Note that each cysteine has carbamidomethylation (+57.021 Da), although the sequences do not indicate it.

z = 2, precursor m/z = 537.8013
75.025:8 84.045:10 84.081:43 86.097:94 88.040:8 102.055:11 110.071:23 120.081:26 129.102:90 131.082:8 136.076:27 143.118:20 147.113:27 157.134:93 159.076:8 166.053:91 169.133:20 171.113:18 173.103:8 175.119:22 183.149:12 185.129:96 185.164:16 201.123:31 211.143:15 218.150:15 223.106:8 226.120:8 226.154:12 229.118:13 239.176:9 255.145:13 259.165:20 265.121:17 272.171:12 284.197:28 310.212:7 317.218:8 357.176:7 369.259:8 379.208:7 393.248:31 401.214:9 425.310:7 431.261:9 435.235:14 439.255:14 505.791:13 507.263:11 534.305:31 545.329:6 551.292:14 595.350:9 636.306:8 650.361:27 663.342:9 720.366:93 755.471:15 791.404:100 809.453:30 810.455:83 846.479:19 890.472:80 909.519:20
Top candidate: LAVAGKGDSTR [95%]
Formula: C44H79N15O16 | Monoisotopic mass: 1073.5829 Da | Error: +4.8 ppm | Share of listed intensity explained: 40% | Bonds covered: 5 of 10 | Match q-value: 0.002 | Measured neutral mass: 1073.588 Da
Fragment annotation:
75.025 8 unknown
84.045 10 unknown
84.081 43 immonium K-NH3
86.097 94 immonium L/I
88.040 8 immonium D
102.055 11 unknown
110.071 23 unknown
120.081 26 unknown
129.102 90 unknown
131.082 8 unknown
136.076 27 unknown
143.118 20 unknown
147.113 27 unknown
157.134 93 a2+
159.076 8 unknown
166.053 91 unknown
169.133 20 unknown
171.113 18 unknown
173.103 8 unknown
175.119 22 y1+
183.149 12 unknown
185.129 96 b2+
185.164 16 unknown
201.123 31 unknown
211.143 15 unknown
218.150 15 unknown
223.106 8 unknown
226.120 8 unknown
226.154 12 unknown
229.118 13 unknown
239.176 9 unknown
255.145 13 unknown
259.165 20 unknown
265.121 17 unknown
272.171 12 unknown
284.197 28 b3+
310.212 7 unknown
317.218 8 unknown
357.176 7 unknown
369.259 8 unknown
379.208 7 unknown
393.248 31 unknown
401.214 9 unknown
425.310 7 unknown
431.261 9 unknown
435.235 14 unknown
439.255 14 unknown
505.791 13 unknown
507.263 11 unknown
534.305 31 unknown
545.329 6 unknown
551.292 14 unknown
595.350 9 unknown
636.306 8 unknown
650.361 27 unknown
663.342 9 y6+
720.366 93 y7+
755.471 15 unknown
791.404 100 y8+
809.453 30 unknown
810.455 83 unknown
846.479 19 unknown
890.472 80 y9+
909.519 20 unknown

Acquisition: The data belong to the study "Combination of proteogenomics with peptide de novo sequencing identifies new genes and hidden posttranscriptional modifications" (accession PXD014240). Source species: Sordaria macrospora. Recorded for this sample: strain: R19027 (wild type); genotype: wild type; genome: PRJNA391581; material: mycelium; time: 7 days; medium: BMM liquid medium; method: trypsin digestion, pH 8. For digestion, trypsin was used.